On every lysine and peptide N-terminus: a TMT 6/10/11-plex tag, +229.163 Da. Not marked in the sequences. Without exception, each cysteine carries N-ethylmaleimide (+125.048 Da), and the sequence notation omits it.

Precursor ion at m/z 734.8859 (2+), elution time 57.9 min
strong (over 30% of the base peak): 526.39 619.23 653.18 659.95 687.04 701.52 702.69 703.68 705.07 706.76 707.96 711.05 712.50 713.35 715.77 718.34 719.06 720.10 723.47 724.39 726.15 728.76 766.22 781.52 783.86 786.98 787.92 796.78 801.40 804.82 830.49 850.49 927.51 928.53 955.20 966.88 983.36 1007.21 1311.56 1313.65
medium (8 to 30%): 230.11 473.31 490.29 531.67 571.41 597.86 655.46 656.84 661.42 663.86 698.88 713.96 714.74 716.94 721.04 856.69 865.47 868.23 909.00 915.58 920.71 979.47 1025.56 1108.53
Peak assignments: y4 (850.49), y5 +E (979.47), y6 +E (1108.53), b2 +ME (490.29), b3 +E (619.23), b4 +F (766.22), b5 +V (865.47), p-H2O^2 (726.15)
Leading candidate: MEEFVCK (confidence 90%)
Chemical formula: C60[13C]8H107N11[15N]2O18S2
Precursor error: +4.4 ppm
Cleavages seen: 5 of 6
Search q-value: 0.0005
Source protein: Adiponectin receptor protein 2 (Adipor2, Q8BQS5)
Location: 91-97
Organism: Mus musculus

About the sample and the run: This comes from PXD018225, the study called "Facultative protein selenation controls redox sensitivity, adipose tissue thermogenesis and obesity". The sample was taken from Mus musculus. Proteins were digested with trypsin. How were the spectra acquired? On LTQ Orbitrap Velos, using CID. Fragment tolerance: 0.5 m/z.